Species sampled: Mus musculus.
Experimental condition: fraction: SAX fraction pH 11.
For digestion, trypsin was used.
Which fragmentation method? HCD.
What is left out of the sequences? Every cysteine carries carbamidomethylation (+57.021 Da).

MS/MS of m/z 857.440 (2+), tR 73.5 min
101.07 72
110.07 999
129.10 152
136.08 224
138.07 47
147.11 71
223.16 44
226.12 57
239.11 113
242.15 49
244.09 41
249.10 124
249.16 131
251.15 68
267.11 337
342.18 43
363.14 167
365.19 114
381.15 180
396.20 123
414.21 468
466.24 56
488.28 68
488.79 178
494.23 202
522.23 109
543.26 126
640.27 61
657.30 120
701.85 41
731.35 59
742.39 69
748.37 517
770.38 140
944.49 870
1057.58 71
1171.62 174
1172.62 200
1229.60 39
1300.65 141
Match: YLHENLPVPQRNFS, probability 0.90
Modifications: none
Calculated monoisotopic mass: 1712.8635 Da
Cleavages seen: 5 of 13
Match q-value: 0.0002
Protein: Delta-1-pyrroline-5-carboxylate synthase (Aldh18a1, Q9Z110)
Position in protein: 782-795
Observed mass: 1712.865 Da
Stretches of unproven order: Y1-H3, P7-V8, P9-S14
Annotated peaks: 748.37: y6 | 944.49: y8 | 1057.58: y9 | 1171.62: y10 | 1300.65: y11 | 414.21: b3 | 543.26: b4 | 657.30: b5 | 770.38: b6 | 731.35: y6-NH3 | 396.20: b3-H2O | 640.27: b5-NH3 | 249.16: a2 | 742.39: a6 | 223.16: LH-CO internal | 226.12: PQ internal | 239.11: HE-CO internal | 244.09: EN internal | 249.10: HE-H2O internal | 251.15: LH internal | 267.11: HE internal | 363.14: HEN-H2O internal | 381.15: HEN internal | 494.23: LHEN internal | 101.07: immonium Q | 110.07: immonium H | 136.08: immonium Y | 1172.62: y10 isotope